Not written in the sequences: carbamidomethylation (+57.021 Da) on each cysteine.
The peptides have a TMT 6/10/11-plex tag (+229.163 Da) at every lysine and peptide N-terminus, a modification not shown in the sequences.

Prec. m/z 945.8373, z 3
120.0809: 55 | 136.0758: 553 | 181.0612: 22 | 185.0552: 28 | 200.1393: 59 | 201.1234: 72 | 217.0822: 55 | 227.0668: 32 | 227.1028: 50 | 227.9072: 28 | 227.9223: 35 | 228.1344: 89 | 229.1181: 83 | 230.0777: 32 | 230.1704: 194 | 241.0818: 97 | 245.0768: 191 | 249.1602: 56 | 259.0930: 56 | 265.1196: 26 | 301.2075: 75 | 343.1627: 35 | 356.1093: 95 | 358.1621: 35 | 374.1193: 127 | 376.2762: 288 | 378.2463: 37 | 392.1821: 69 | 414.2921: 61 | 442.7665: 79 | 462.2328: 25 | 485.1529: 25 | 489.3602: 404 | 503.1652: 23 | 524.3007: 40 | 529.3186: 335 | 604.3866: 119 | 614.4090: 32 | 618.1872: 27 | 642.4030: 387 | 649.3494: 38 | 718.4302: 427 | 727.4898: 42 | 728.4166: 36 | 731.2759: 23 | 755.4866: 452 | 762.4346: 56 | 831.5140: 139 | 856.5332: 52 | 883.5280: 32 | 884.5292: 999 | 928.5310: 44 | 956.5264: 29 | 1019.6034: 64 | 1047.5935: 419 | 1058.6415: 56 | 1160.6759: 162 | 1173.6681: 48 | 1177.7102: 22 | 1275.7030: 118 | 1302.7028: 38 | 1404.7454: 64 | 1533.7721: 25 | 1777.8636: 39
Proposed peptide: ALDLLEYIDEEEDININDLK
Confidence in the match: 0.99
Precursor error: +2.0 ppm | Intensity explained: 89% | Bond coverage: 18 of 19 | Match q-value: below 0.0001 | Protein's organism: Homo sapiens | Precursor neutral mass: 2834.490 Da
Interpreted peaks:
120.0809: 55 = ? | 136.0758: 553 = imm Y | 181.0612: 22 = ? | 185.0552: 28 = ? | 200.1393: 59 = int IN-CO | 201.1234: 72 = int LD-CO | 217.0822: 55 = int DE-CO | 227.0668: 32 = int DE-H2O | 227.1028: 50 = ? | 227.9072: 28 = ? | 227.9223: 35 = ? | 228.1344: 89 = int IN | 229.1181: 83 = int LD | 230.0777: 32 = int ND | 230.1704: 194 = intact tag | 241.0818: 97 = int EE-H2O | 245.0768: 191 = int DE | 249.1602: 56 = ? | 259.0930: 56 = int EE | 265.1196: 26 = ? | 301.2075: 75 = b1 | 343.1627: 35 = int DIN | 356.1093: 95 = int DEE-H2O | 358.1621: 35 = int IDE | 374.1193: 127 = int DEE | 376.2762: 288 = y1 | 378.2463: 37 = ? | 392.1821: 69 = int YID | 414.2921: 61 = b2 | 442.7665: 79 = ? | 462.2328: 25 = ? | 485.1529: 25 = ? | 489.3602: 404 = y2 | 503.1652: 23 = int DEEE | 524.3007: 40 = ? | 529.3186: 335 = b3 | 604.3866: 119 = y3 | 614.4090: 32 = a4 | 618.1872: 27 = ? | 642.4030: 387 = b4 | 649.3494: 38 = ? | 718.4302: 427 = y4 | 727.4898: 42 = a5 | 728.4166: 36 = ? | 731.2759: 23 = ? | 755.4866: 452 = b5 | 762.4346: 56 = ? | 831.5140: 139 = y5 | 856.5332: 52 = a6 | 883.5280: 32 = ? | 884.5292: 999 = b6 | 928.5310: 44 = y6-NH3 | 956.5264: 29 = ? | 1019.6034: 64 = a7 | 1047.5935: 419 = b7 | 1058.6415: 56 = y7 | 1160.6759: 162 = b8 | 1173.6681: 48 = y8 | 1177.7102: 22 = ? | 1275.7030: 118 = b9 | 1302.7028: 38 = y9 | 1404.7454: 64 = b10 | 1533.7721: 25 = ? | 1777.8636: 39 = b13

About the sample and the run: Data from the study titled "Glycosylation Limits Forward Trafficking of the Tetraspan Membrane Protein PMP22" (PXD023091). The sample was taken from Homo sapiens. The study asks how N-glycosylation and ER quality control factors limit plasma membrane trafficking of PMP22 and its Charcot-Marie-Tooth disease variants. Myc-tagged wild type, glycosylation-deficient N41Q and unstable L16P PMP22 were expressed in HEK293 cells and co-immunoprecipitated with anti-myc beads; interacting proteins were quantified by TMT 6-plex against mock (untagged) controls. Sample conditions: strain: HEK293; material: cell lysate; treatment: anti-myc co-immunoprecipitation (PMP22 bait); extract: anti-myc immunoprecipitate; method: TMT 6-plex, MudPIT LC-MS/MS. Cleaved with trypsin. Fragmentation mode: HCD.